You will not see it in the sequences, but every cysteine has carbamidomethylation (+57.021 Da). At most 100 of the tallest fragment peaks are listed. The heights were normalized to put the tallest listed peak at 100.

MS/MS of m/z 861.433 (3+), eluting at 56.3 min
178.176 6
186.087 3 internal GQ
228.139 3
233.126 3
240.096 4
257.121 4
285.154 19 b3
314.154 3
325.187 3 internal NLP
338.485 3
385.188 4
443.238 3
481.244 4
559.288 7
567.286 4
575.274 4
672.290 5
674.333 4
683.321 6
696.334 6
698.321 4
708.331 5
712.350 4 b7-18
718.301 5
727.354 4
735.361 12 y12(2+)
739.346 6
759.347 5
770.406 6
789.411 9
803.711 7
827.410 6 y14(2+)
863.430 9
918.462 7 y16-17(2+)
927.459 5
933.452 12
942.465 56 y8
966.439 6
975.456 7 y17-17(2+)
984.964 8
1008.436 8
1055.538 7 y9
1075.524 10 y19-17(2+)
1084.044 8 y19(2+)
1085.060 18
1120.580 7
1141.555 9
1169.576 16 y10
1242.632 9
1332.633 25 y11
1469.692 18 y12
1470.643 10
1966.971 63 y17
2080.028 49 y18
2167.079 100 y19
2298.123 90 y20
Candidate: VGQMSINQAAIHYNLPYSSLYGR
Confidence: 0.90
Calculated mass: 2581.2747 Da; Bond coverage: 10 of 22; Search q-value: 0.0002; From protein: Pipsqueak, isoform O (psq, A0A6M3Q7H0); Protein positions: 886-908; Taxon: Drosophila melanogaster; Observed mass: 2581.277 Da

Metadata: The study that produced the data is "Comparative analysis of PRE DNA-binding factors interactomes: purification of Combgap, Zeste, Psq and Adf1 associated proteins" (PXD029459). Sample organism: Drosophila melanogaster. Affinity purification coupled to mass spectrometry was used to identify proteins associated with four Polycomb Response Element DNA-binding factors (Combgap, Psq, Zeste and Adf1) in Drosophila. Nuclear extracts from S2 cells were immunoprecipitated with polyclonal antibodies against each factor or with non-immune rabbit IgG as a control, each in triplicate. Sample details: strain: S2 cells; material: nuclear extract; extract: immunoprecipitation eluate. enzyme=trypsin. MS instrument: Orbitrap Fusion Lumos.